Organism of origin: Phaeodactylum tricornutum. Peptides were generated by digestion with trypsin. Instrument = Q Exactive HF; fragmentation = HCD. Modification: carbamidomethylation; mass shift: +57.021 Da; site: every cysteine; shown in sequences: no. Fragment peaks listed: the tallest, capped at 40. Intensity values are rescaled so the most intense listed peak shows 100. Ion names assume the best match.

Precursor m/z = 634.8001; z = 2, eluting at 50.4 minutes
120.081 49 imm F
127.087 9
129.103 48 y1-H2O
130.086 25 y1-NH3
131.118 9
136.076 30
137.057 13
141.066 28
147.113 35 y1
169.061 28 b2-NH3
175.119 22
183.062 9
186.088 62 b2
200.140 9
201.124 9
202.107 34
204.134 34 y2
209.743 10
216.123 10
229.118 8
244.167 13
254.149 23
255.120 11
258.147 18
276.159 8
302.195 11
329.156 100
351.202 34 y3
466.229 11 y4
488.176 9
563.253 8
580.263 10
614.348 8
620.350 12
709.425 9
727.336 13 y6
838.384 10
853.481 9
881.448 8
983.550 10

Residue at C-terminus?
K = lysine.

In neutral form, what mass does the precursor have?
1267.586 Da, obtained as 2 × (m/z − 1.00728).

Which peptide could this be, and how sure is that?
ANLDQFNDFGK
Chance of being right: 0.99
Lower-ranked matches: none close

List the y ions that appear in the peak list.
y1, y2, y3, y4 and y6.

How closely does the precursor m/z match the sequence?
The calculated m/z comes out at 634.7989, for an error of +1.8 ppm.

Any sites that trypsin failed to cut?
No site was missed.

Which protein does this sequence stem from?
GLNA, glutamine synthase (GLNA, B7G6Q6), residues 26 to 36.